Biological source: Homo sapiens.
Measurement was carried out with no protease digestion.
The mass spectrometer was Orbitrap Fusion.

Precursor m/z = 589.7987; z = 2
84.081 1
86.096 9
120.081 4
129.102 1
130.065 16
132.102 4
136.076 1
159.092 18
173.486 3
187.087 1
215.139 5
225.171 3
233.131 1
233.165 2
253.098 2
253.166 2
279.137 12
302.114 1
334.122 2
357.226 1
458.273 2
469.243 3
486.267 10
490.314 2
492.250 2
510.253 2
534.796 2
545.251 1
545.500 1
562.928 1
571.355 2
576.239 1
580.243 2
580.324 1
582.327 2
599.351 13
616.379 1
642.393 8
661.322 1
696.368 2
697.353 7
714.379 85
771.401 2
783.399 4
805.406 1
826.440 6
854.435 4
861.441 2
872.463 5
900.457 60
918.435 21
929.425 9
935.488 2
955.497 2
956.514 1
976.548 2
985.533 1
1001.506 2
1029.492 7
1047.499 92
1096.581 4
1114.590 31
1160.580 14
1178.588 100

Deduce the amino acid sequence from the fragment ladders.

The precursor has m/z 589.7987 and charge 2+, which gives a neutral mass of 1177.583 Da.

Reading the y ions from the C-terminus, with water plus a proton (19.018) as the start:
y1 132.102: +113.084 = L/I
y2 279.137: +147.035 = M(+15.99)
y4 580.243: +301.106 = a mass that would fit D + W
Gap between the last y ion and the whole peptide (MH+): 598.35 = a gap, left open

b series from the N-terminal end, starting value H+ (1.007):
b? 357.226: +356.219 = a gap, left open
b? 486.267: +129.041 = E
b? 599.351: +113.084 = L/I
b? 714.379: +115.028 = D
b? 900.457: +186.078 = W
b? 1047.499: +147.042 = M(+15.99)
Remaining mass between the last b ion and MH+ - H2O: 113.08 = L/I

These singly charged ions give only part of the sequence: (356.219 Da)ELDWM[+15.9949]L. L stands for leucine or isoleucine, which have the same mass.

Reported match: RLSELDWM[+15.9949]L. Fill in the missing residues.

356.219 = RLS (calculated 356.217)
Calculated mass 1177.580 Da; observed 1177.583 Da.

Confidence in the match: 0.99
Ions assigned:
86.10 immonium L/I
132.10 y1
159.09 immonium W
215.14 y2-CH4SO
253.17 b2-NH3
279.14 y2
302.11 int DW
334.12 int WM[+15.9949]
357.23 b3
458.27 a4
469.24 b4-NH3
486.27 b4
571.36 a5
580.24 y4
582.33 b5-NH3
599.35 b5
696.37 b6-H2O
697.35 b6-NH3
714.38 b6
872.46 a7
900.46 b7
1047.50 b8
1178.59 p